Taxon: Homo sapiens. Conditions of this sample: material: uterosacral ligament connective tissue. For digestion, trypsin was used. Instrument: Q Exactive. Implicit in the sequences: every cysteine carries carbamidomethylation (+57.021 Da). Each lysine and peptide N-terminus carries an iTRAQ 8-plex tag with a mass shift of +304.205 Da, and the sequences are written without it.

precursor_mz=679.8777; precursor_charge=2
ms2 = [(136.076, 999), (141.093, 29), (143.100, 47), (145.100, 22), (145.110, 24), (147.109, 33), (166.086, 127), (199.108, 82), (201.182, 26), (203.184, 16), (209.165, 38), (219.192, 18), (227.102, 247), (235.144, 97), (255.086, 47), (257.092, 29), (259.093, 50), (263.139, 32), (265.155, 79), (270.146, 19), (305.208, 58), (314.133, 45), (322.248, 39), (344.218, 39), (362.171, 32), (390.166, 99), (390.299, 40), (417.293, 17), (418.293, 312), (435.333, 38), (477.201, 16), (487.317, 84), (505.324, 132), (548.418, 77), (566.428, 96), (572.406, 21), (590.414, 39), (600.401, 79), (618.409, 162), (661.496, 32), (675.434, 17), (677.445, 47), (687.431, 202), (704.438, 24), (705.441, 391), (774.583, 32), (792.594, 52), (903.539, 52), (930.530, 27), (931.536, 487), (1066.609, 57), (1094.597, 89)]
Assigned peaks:
m/z 166.086: y1
m/z 265.155: y2
m/z 418.293: b1
m/z 505.324: b2
m/z 618.409: b3
m/z 705.441: b4
m/z 931.536: b6
m/z 1094.597: b7
m/z 487.317: b2-H2O
m/z 600.401: b3-H2O
m/z 687.431: b4-H2O
m/z 390.299: a1
m/z 590.414: a3
m/z 677.445: a4
m/z 903.539: a6
m/z 1066.609: a7
m/z 199.108: int. PE-CO
m/z 227.102: int. PE
m/z 235.144: int. YV-CO
m/z 263.139: int. YV
m/z 314.133: int. SPE
m/z 390.166: int. PEY
m/z 136.076: imm Y
Ranking:
  ISLSPEYVF	secure, 99%
Intensity explained: 80%; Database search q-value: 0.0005; From protein: Collagen alpha-3(VI) chain (COL6A3, P12111); Taxon: Homo sapiens; Neutral mass: 1357.741 Da; Stretches of unproven order: P5-E6